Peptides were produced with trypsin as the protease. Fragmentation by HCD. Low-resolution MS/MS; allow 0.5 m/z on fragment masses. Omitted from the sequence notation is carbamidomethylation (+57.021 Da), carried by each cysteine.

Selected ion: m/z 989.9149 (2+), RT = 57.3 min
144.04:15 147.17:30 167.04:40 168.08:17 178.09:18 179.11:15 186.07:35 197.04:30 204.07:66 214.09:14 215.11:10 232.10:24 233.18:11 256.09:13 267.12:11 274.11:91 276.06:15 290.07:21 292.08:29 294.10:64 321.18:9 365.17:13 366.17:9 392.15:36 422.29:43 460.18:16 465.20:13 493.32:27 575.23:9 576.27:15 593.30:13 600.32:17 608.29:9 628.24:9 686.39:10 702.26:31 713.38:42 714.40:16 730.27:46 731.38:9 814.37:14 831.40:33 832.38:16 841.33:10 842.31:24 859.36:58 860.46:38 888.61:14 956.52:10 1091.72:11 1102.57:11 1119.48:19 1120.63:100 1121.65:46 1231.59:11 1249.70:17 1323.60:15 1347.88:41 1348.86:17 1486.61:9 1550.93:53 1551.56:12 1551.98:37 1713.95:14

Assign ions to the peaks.
147.17 = y1 +K | 294.10 = y2 +F | 365.17 = y3 +A | 422.29 = y4 +G | 493.32 = y5 +A | 713.38 = y7 +GY | 860.46 = y8 +F | 1120.63 = y10 +PY | 1249.70 = y11 +E | 232.10 = b2 +CA | 392.15 = b3 +C | 593.30 = b5 +SN | 730.27 = b6 +H | 859.36 = b7 +E | 956.52 = b8 +P | 1119.48 = b9 +Y | 1323.60 = b11 +FG | 1486.61 = b12 +Y | 1231.59 = y11-H2O | 214.09 = b2-H2O | 575.23 = b5-H2O | 576.27 = b5-NH3 | 841.33 = b7-H2O | 842.31 = b7-NH3 | 204.07 = a2 | 702.26 = a6 | 714.40 = y7 13C | 731.38 = b6 13C | 1121.65 = y10 13C

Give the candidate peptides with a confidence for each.
CACSNHEPYFGYAGAFK, firm, 99%

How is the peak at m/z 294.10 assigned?
The peak at m/z 294.10 is assigned to y2, which represents the last 2 residues (FK), charge 1+.

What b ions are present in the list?
b2, b3, b5, b6, b7, b8, b9, b11 and b12.

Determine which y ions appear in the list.
y1, y2, y3, y4, y5, y7, y8, y10 and y11.

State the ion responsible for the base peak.
The peak at m/z 1120.63 comes from y10, that is, the last 10 residues (PYFGYAGAFK), charge 1+.